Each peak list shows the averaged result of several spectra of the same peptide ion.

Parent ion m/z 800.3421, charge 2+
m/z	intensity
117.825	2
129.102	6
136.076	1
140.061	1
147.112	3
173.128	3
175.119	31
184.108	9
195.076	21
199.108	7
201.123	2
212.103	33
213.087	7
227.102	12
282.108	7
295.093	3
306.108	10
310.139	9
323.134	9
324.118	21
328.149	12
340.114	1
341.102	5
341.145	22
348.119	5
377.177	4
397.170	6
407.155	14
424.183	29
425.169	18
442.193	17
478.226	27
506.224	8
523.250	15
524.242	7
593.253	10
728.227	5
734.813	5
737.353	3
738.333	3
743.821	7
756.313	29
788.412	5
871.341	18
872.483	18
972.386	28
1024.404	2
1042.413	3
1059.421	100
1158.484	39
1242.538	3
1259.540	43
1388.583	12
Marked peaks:
- imm. Y, 136.076
- internal TV-CO, 173.128
- y1+, 175.119
- a2+, 184.108
- b2-NH3+, 195.076
- internal PE-CO, 199.108
- internal TV, 201.123
- b2+, 212.103
- internal PE, 227.102
- internal PET-H2O, 310.139
- b3-H2O+, 323.134
- b3-NH3+, 324.118
- internal PET, 328.149
- b3+, 341.145
- y3+, 377.177
- b4-H2O+, 424.183
- b4-NH3+, 425.169
- b4+, 442.193
- y4+, 478.226
- b5-H2O+, 523.250
- y5+, 593.253
- y13-NH3++, 734.813
- y6+, 756.313
- y7+, 871.341
- y8+, 972.386
- y9+, 1059.421
- y10+, 1158.484
- y11+, 1259.540
- y12+, 1388.583
ID: NPETVSTDYDTSDR
P(correct): 99%
PTMs: none | Formula: C64H98N18O30 | Source protein: Carbamoyl phosphate synthase large chain (carB, P00968) | Protein's organism: Escherichia coli | Stretches of unproven order: N1-P2, S12-D13

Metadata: The origin of the sample is Escherichia coli. Fragmentation: HCD.